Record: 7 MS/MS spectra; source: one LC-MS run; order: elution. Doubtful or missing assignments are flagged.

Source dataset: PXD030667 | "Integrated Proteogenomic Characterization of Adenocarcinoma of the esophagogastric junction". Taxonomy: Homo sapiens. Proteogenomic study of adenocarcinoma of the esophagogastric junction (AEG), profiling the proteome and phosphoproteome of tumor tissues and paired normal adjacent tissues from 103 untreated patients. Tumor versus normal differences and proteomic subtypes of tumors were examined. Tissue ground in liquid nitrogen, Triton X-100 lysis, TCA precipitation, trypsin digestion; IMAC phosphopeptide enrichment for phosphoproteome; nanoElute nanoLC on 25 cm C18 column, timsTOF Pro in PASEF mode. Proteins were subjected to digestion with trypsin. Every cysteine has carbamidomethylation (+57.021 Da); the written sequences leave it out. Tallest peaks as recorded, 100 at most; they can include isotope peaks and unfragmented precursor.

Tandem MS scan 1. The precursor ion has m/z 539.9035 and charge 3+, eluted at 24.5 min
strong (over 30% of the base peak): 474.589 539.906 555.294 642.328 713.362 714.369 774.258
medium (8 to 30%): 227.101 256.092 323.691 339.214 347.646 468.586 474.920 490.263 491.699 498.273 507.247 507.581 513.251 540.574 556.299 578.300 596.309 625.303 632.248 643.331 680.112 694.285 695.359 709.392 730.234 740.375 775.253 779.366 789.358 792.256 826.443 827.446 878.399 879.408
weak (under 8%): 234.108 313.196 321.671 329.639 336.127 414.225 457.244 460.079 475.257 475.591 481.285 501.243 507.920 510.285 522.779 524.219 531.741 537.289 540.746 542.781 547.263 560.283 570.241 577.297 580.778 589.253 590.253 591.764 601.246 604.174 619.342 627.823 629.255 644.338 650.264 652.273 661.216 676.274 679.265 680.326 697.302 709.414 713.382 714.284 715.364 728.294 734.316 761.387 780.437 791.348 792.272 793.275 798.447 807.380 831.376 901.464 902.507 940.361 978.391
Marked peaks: y6 642.328 | y7 713.362 | p(3+) 539.906 | y5 555.294 | y7+i 714.369 | b6-H2O 774.258 | y6+i 643.331 | p-H3PO4(3+)+i 507.581 | y4 498.273 | p-H3PO4(3+) 507.247 | b6-H3PO4 694.285 | y6-NH3 625.303 | y7-H2O 695.359 | b3-H3PO4 339.214 | y8+i 827.446 | y8 826.443 | y5+i 556.299 | b8-H3PO4 878.399 | b6-H3PO4(2+) 347.646 | y6(2+) 321.671 | b7-H3PO4 807.380 | y9(2+) 457.244 | b6 792.272 | p-H3PO4(3+)+2i 507.920 | b4 604.174 | y6+2i 644.338 | y5-H2O 537.289 | b6+i 793.275 | b11(2+) 629.255
First choice: RLS[Phospho]S[Phospho]TSLASGHSVR (tentative, 55%); or RLS[Phospho]ST[Phospho]SLASGHSVR (speculative, 20%); or RLSS[Phospho]T[Phospho]SLASGHSVR (speculative, 10%); or RLS[Phospho]STS[Phospho]LASGHSVR (speculative, 5%)
Precursor neutral mass: 1616.689 Da

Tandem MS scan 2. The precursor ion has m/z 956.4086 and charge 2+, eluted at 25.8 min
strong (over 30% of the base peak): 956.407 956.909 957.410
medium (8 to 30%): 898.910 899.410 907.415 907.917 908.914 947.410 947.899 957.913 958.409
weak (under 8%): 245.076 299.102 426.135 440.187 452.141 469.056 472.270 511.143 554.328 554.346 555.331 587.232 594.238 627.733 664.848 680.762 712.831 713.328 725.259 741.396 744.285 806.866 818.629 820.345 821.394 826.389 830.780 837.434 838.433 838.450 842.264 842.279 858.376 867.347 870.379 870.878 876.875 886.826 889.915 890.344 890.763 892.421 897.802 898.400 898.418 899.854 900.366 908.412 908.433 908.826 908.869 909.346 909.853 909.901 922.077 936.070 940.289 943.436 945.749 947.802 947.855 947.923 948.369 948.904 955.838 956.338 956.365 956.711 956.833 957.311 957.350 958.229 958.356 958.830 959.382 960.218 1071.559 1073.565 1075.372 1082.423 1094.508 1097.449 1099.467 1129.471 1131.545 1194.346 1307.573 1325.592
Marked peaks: p(2+)+i 956.909 | p(2+) 956.407 | p(2+)+2i 957.410 | p(2+)+3i 957.913 | p-H3PO4(2+)+i 907.917 | p-H3PO4(2+) 907.415 | p-H2O(2+) 947.410 | p-NH3(2+) 947.899 | b10 1075.372 | y5 554.328 | y8 837.434 | b6 587.232 | y5+i 555.331 | y12 1325.592 | p-H3PO4(2+)+2i 908.412 | y16(2+) 870.379 | y13(2+) 712.831 | y10 1071.559 | y8+i 838.433 | y12-H2O 1307.573 | y16(2+)+i 870.878 | y16-H3PO4(2+) 821.394
First choice: GDEADVSS[Phospho]PHPGEPNVPK (fair, 65%); or GDEADVS[Phospho]SPHPGEPNVPK (speculative, 25%)
Precursor neutral mass: 1910.803 Da

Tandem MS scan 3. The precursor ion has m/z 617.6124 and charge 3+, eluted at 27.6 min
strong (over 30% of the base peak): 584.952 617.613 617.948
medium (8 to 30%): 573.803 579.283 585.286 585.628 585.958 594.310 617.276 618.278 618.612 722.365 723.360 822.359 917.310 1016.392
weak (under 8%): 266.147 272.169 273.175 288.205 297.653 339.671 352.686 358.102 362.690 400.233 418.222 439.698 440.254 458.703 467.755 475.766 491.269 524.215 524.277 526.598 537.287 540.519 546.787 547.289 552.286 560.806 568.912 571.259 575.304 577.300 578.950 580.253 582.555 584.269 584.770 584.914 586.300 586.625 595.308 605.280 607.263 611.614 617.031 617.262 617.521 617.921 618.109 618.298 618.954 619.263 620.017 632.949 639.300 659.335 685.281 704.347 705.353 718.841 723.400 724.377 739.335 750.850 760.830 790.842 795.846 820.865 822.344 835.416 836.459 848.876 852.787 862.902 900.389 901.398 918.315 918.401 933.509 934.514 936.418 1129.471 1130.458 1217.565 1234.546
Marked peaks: p(3+) 617.613 | p(3+)+i 617.948 | p-H3PO4(3+) 584.952 | p-H3PO4(3+)+i 585.286 | p(3+)+2i 618.278 | y5 594.310 | y6 722.365 | p(3+)+3i 618.612 | b8 1016.392 | y10(2+) 573.803 | b7 917.310 | y5+i 595.308 | p-H2O(3+) 611.614 | y8 934.514 | y8(2+) 467.755 | b9 1129.471 | b5-H3PO4 607.263 | y3 400.233 | y7(2+) 418.222 | y4 537.287 | b4-H3PO4 440.254 | b7+i 918.315 | y5(2+) 297.653 | y2 272.169 | y6-NH3 705.353 | b8-H3PO4 918.401
First choice: RLS[Phospho]TS[Phospho]PDVIQGHQPR (fair, 65%); or RLST[Phospho]S[Phospho]PDVIQGHQPR (speculative, 30%)
Precursor neutral mass: 1849.815 Da

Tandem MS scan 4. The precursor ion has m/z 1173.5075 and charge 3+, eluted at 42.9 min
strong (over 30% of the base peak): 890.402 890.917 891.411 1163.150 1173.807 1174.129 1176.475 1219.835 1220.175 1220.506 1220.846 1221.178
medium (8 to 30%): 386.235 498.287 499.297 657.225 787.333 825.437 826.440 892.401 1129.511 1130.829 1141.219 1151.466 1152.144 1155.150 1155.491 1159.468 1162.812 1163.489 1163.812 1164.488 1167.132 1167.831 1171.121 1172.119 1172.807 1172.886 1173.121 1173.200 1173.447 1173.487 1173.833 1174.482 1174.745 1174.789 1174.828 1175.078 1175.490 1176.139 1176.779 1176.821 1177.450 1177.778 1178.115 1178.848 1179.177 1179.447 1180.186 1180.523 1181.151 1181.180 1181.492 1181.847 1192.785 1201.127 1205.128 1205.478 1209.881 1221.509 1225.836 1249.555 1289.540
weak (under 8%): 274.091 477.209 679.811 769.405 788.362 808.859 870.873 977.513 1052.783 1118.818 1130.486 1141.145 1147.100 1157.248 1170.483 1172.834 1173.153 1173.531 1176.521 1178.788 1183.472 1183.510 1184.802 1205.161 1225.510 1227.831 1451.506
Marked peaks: y19(2+) 890.402 | p-NH3(3+) 1167.831 | y9 825.437 | b5 498.287 | y4 386.235 | y9+i 826.440 | b8 769.405
First choice: VGIVEPSSATS[Phospho]GDSDDAAPSGSGTLSST[Phospho]PPSASPAAK (speculative, 25%); or VGIVEPSSATSGDS[Phospho]DDAAPSGSGTLSST[Phospho]PPSASPAAK (speculative, 15%); or VGIVEPSSAT[Phospho]SGDSDDAAPSGSGTLSST[Phospho]PPSASPAAK (speculative, 15%); or VGIVEPSS[Phospho]ATSGDSDDAAPSGSGTLSST[Phospho]PPSASPAAK (speculative, 5%)
Precursor neutral mass: 3517.501 Da

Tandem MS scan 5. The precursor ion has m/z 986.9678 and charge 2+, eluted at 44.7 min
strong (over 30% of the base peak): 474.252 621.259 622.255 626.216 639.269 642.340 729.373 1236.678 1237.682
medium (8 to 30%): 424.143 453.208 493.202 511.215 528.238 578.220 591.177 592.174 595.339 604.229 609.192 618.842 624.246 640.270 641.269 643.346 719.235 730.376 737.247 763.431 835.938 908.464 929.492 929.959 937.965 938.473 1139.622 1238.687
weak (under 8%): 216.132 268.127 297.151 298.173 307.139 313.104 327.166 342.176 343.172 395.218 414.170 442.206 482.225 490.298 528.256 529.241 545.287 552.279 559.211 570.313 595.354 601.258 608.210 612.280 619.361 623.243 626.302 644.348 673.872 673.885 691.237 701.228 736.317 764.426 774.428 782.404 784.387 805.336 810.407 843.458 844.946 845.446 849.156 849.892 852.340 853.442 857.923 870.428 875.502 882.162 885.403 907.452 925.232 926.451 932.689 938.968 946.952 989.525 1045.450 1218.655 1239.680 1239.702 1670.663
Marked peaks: b7-H3PO4 639.269 | y12 1236.678 | y12+i 1237.682 | y6 642.340 | y7 729.373 | y4 474.252 | y12+2i 1238.687 | y6+i 643.346 | b7-H3PO4+i 640.270 | b7 737.247 | y11 1139.622 | b6-H2O 591.177 | p-H3PO4(2+) 937.965 | y7+i 730.376 | b7-H2O 719.235 | b7-H3PO4+2i 641.269 | y9 929.492 | p-H3PO4(2+)+i 938.473 | y12(2+) 618.842 | b6 609.192 | b6-H3PO4 511.215 | internal-PPLSLS 595.339 | internal-PTQ 327.166 | p-H3PO4(2+)+2i 938.968 | y5 545.287 | y12-H2O 1218.655 | y6+2i 644.348 | y5-NH3 528.256 | y12+3i 1239.680 | b8-H3PO4 736.317 | y17-H3PO4(2+)+i 845.446 | y17-NH3(2+) 885.403 | y17-H3PO4(2+) 844.946 | y13-H2O(2+) 673.872 | internal-PLS 298.173 | y11(2+) 570.313
First choice: ADS[Phospho]GPTQPPLSLSPAPETK (fair, 70%); or ADSGPT[Phospho]QPPLSLSPAPETK (speculative, 25%)
Precursor neutral mass: 1971.921 Da

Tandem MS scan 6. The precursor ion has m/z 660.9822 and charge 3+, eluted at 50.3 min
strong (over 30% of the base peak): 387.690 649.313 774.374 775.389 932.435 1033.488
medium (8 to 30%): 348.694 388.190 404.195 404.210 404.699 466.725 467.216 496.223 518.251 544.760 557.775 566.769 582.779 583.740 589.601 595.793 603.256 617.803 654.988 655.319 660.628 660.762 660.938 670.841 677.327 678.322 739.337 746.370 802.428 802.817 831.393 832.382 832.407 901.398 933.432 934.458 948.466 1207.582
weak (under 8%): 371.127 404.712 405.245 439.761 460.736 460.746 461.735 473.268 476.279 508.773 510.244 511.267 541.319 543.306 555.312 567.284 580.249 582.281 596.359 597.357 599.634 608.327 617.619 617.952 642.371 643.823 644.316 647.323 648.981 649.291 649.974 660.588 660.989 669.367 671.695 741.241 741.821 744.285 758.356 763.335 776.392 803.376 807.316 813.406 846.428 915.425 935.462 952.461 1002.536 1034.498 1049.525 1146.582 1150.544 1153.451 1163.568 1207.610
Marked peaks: y6 774.374 | y6(2+) 387.690 | y8 932.435 | y9 1033.488 | y7 831.393 | y5 677.327 | b8 948.466 | p-H2O(3+) 654.988 | p-H2O(3+)+i 655.319 | b10-H2O(2+) 566.769 | y6(2+)+i 388.190 | y8(2+) 466.725 | y12(2+) 670.841 | b11 1207.582 | y8+i 933.432 | b9 1049.525 | b11-H3PO4(2+) 555.312 | p(3+) 660.989 | b5-H3PO4 543.306 | b12-NH3(2+) 644.316 | y8-NH3 915.425 | y9+i 1034.498 | b10 1150.544 | b12-H2O(2+) 643.823 | b9-H3PO4(2+) 476.279 | y10 1146.582
First choice: AFRVS[Phospho]PPLTTGPPEFER (firm, 99%)
Bonds covered: 7 of 16 | Precursor neutral mass: 1979.925 Da

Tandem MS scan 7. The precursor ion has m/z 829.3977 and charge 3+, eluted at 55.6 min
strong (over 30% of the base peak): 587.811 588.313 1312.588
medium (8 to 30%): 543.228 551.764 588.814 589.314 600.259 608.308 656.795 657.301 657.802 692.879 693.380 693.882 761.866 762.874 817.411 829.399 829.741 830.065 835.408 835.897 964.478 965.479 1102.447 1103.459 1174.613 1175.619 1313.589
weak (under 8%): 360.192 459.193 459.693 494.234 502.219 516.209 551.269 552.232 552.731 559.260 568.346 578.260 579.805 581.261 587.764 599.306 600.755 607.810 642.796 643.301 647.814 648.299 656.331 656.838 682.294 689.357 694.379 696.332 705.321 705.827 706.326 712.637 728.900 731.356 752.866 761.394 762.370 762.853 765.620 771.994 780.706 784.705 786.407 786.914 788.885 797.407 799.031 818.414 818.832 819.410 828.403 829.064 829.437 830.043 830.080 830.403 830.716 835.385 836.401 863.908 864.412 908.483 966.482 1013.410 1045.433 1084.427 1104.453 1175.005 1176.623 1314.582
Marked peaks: y11(2+) 587.811 | y11(2+)+i 588.313 | b12 1312.588 | b12+i 1313.589 | y8 817.411 | y11 1174.613 | y11(2+)+2i 588.814 | b12(2+) 656.795 | y11+i 1175.619 | b10 1102.447 | y9 964.478 | b14(2+) 761.866 | p(3+)+i 829.741 | p(3+) 829.399 | b11(2+) 600.259 | y13(2+) 692.879 | b10+i 1103.459 | b12(2+)+2i 657.802 | b12(2+)+i 657.301 | y13(2+)+i 693.380 | y9+i 965.479 | y13(2+)+2i 693.882 | y11(2+)+3i 589.314 | b15(2+) 835.408 | y8+i 818.414 | y3 360.192 | p(3+)+2i 830.080 | y11+2i 1176.623 | b13(2+)+2i 706.326 | b13(2+)+i 705.827 | b14-H2O(2+) 752.866 | y8+2i 819.410 | y13(2+)+3i 694.379 | y6 689.357 | y9+2i 966.482 | b6 696.332 | b12-H3PO4(2+) 607.810 | b15-H3PO4(2+) 786.407 | b13-H3PO4(2+) 656.331 | b5-H2O 581.261 | b11-H3PO4(2+) 551.269 | b15-H3PO4(2+)+i 786.914 | b12+2i 1314.582 | b13(2+) 705.321 | b11(2+)+i 600.755 | b8 864.412 | internal-PIPLF 568.346 | b13-H3PO4(2+)+i 656.838 | b9-H2O 1013.410 | b9(2+) 516.209 | b16(2+) 863.908 | b4-H2O 494.234 | b14(2+)+i 762.370 | b10-H2O 1084.427 | b10+2i 1104.453
First choice: REPESPPAS[Phospho]APIPLFGADTIGQR (fair, 80%); or REPES[Phospho]PPASAPIPLFGADTIGQR (speculative, 20%)
Precursor neutral mass: 2485.171 Da